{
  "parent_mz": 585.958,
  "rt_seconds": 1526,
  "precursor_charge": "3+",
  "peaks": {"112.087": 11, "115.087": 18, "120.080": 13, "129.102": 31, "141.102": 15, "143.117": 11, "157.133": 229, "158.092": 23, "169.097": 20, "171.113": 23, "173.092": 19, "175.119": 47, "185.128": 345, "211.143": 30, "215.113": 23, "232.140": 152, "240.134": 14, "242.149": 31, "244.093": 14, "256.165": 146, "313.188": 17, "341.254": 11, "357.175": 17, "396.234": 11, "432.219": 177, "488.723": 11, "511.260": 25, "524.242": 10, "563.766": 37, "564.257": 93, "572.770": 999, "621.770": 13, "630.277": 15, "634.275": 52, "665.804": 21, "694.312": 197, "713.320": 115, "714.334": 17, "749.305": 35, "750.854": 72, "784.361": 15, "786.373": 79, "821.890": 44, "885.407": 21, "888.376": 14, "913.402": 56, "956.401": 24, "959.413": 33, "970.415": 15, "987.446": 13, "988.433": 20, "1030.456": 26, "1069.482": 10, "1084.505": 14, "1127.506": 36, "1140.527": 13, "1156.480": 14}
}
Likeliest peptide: LAALGADPAARDSDAEGR, almost certain
Modifications: none; Elemental formula: C71H118N24O28; Explained intensity: 87%; Cleavages seen: 14 of 17; Order not shown by the fragments: A10-R11, S13-D14, A15-E16
Fragment ions: 175.119 y1, 232.140 y2, 432.219 y4, 634.275 y6, 749.305 y7, 488.723 y9 2+, 524.242 y10 2+, 572.770 y11 2+, 630.277 y12 2+, 665.804 y13 2+, 694.312 y14 2+, 750.854 y15 2+, 786.373 y16 2+, 821.890 y17 2+, 185.128 b2, 256.165 b3, 158.092 y1-NH3, 215.113 y2-NH3, 888.376 y8-NH3, 959.413 y9-NH3, 1030.456 y10-NH3, 1127.506 y11-NH3, 563.766 y11-H2O 2+, 564.257 y11-NH3 2+, 621.770 y12-NH3 2+, 157.133 a2, 141.102 int PA-CO, 143.117 int LG-CO, 169.097 int PA, 171.113 int LG, 240.134 int PAA, 242.149 int ALG, 244.093 int GAD, 313.188 int AALG, 357.175 int LGAD, 396.234 int PAAR, 511.260 int PAARD, 112.087 imm. R-NH3

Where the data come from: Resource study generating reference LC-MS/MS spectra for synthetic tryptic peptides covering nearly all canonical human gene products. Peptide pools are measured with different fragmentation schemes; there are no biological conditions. Fragmentation used: HCD. The sample consists of synthetic peptides.